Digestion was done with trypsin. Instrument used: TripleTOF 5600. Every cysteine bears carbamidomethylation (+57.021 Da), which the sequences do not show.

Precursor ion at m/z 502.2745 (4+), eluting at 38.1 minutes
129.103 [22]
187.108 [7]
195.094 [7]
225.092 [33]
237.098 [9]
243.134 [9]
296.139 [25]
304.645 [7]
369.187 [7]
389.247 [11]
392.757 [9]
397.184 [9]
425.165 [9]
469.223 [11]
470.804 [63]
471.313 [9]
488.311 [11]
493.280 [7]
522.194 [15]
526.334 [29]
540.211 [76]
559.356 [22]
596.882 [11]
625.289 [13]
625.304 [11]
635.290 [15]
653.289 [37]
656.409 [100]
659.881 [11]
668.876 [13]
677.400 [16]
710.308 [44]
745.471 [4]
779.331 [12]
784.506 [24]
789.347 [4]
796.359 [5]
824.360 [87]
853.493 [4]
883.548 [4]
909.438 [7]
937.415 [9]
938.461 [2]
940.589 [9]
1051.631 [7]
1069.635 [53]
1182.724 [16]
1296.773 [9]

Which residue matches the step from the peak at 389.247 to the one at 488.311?
For a gap of 99.064, the match is valine (V), with residue mass 99.068.

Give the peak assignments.
  243.134 internal LE
  296.139 b(3)
  389.247 y(3)
  392.757 y(7)++
  469.223 b(9)++
  470.804 y(9)++
  488.311 y(4)
  522.194 b(5)-H2O
  540.211 b(5)
  559.356 y(5)
  635.290 b(6)-H2O
  653.289 b(6)
  656.409 y(6)
  668.876 y(13)-NH3++
  677.400 y(13)++
  710.308 b(7)
  784.506 y(7)
  796.359 a(8)
  824.360 b(8)
  940.589 y(9)
  1051.631 y(10)-H2O
  1069.635 y(10)
  1182.724 y(11)
  1296.773 y(12)

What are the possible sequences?
SHAEDLGNLEGVKPAVLTR, high

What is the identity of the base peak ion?
It is y(6) at m/z 656.409: the last 6 residues (PAVLTR), charge 1+.

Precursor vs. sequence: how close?
Error +4.8 ppm vs. calculated m/z 502.2721.